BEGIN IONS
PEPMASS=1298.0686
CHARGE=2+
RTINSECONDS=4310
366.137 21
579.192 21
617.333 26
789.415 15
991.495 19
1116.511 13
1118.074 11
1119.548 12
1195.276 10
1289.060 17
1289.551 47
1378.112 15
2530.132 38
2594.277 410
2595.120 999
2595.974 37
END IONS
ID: DC[Carbamidomethyl]M[Oxidation]GVFTDAGLM[Oxidation]FQSNTAGGTNIR [0.60]
Precursor neutral mass: 2594.123 Da
Explained peaks: 579.19 [b5], 617.33 [y6], 789.42 [y8], 1289.06 [prec-H2O++], 1289.55 [prec-NH3++], 2595.12 [prec]

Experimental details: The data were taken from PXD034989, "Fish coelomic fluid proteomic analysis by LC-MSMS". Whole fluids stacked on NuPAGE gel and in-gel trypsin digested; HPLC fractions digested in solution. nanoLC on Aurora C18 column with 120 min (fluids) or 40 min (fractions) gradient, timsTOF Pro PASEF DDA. Digestion enzyme: trypsin. The experiment used timsTOF Pro as its mass spectrometer.